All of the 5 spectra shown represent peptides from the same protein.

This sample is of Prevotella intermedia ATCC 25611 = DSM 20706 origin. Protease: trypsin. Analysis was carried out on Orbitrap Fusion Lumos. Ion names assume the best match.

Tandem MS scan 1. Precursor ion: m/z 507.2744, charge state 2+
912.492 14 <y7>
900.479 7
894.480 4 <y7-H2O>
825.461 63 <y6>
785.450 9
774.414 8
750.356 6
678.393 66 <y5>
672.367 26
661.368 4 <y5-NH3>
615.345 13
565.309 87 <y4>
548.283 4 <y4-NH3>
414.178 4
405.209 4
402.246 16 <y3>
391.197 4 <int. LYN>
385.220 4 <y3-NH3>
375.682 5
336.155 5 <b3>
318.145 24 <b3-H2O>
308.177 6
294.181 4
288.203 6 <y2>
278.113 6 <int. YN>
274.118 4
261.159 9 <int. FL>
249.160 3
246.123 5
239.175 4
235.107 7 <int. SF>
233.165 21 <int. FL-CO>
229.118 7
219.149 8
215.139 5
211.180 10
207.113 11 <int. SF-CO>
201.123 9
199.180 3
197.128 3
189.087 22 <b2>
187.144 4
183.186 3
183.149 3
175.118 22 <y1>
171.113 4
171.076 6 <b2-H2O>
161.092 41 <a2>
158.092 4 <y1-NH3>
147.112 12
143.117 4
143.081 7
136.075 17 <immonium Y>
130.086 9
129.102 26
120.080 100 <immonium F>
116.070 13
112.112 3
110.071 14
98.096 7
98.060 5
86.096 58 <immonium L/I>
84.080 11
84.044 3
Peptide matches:
1. TSFLYNLR (confidence 0.99)

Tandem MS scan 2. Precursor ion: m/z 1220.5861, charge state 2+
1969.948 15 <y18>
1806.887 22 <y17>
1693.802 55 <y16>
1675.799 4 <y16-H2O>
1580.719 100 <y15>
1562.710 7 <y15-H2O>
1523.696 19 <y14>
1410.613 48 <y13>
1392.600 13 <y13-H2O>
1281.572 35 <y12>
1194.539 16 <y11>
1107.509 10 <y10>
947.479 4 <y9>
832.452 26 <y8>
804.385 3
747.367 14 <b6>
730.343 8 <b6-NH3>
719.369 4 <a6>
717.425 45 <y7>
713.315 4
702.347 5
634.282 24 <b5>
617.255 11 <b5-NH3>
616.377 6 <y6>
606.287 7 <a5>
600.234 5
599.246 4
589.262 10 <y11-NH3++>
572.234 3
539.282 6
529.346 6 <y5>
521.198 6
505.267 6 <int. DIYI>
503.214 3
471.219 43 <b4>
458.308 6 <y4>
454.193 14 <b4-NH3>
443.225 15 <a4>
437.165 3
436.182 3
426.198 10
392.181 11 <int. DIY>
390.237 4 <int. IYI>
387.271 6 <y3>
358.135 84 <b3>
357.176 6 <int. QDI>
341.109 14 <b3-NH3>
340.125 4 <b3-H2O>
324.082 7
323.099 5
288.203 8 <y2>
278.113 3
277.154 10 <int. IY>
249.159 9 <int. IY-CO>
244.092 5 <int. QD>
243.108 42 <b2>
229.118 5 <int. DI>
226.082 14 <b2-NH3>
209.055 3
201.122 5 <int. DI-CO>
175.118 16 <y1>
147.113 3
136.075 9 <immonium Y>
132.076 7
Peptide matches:
1. NQDIYILGIESSC(cam)DDTSAAVLR (confidence 0.99)

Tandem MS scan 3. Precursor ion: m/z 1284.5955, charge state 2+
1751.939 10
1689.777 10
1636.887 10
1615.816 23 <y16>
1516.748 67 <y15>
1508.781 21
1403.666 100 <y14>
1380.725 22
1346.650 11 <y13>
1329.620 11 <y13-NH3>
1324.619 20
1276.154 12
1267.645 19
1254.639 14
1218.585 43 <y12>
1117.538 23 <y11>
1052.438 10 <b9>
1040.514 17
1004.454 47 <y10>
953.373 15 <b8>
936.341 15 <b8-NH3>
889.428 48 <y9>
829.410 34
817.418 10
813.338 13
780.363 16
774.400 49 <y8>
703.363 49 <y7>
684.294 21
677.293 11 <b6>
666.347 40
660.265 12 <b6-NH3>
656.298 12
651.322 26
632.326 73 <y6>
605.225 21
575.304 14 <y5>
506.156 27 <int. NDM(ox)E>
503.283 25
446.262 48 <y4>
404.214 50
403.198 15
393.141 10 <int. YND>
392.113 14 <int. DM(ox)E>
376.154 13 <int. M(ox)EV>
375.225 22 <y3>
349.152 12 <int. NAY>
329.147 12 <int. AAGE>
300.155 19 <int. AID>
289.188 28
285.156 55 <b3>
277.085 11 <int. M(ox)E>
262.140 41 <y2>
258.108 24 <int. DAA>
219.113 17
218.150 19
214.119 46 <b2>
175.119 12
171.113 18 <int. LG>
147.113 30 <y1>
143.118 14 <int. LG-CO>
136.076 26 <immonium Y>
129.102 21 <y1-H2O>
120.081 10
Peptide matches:
1. VNAYNDM(ox)EVLGQTIDDAAGEAIDK (confidence 0.99)
Apparently also in the isolation window: FAVQLEENKQLNLFLEGQQYR/2 at m/z 1284.17, with y1 175.119, b2 219.113, y5 651.322, y6 780.363, y8 1040.514, y10 1267.645, y11 1380.725, y12 1508.781, y13 1636.887

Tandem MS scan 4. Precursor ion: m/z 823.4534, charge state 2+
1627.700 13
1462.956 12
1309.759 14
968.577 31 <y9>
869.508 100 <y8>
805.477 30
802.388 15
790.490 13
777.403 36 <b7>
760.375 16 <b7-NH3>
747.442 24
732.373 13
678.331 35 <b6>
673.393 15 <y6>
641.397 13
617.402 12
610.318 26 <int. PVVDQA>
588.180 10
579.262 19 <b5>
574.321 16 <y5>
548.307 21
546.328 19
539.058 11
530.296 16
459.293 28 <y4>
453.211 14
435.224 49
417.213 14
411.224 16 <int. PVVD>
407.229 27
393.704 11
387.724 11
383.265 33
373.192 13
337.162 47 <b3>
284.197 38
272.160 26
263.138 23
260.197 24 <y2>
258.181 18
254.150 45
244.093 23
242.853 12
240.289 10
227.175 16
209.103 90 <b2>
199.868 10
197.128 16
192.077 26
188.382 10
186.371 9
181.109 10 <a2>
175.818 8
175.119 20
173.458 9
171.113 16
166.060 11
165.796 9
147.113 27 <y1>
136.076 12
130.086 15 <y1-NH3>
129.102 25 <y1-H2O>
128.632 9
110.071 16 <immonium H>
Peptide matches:
1. AHQQNVVPVVDQAIK (confidence 0.99)

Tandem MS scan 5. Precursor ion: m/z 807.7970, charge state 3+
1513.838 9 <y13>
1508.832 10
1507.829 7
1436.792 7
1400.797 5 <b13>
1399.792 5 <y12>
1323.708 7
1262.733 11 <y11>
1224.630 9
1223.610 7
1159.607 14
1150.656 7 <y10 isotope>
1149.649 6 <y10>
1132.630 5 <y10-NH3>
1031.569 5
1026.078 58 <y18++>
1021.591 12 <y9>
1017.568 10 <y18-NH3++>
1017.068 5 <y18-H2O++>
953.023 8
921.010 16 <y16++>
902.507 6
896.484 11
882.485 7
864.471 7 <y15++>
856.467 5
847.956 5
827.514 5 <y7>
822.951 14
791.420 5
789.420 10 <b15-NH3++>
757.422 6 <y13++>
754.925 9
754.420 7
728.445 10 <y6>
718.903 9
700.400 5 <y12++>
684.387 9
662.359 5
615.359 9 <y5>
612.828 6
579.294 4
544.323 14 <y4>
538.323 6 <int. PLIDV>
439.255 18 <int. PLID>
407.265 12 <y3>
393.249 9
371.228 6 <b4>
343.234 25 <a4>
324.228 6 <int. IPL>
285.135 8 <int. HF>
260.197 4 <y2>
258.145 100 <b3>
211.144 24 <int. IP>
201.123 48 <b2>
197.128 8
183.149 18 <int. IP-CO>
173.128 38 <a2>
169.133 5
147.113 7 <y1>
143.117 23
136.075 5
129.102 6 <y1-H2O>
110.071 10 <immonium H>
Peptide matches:
1. SLGIPLIDVNHLQGHVLAHFIK (confidence 0.99)

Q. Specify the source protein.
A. tRNA N6-adenosine threonylcarbamoyltransferase (tsaD, A0A1P8JN49).

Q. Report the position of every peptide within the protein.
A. NQDIYILGIESSCDDTSAAVLR (4-25), AHQQNVVPVVDQAIK (54-68), SLGIPLIDVNHLQGHVLAHFIK (105-126), VNAYNDMEVLGQTIDDAAGEAIDK (154-177), TSFLYNLR (223-230).

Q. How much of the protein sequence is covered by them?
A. 26% of the protein: 91 of 344 residues.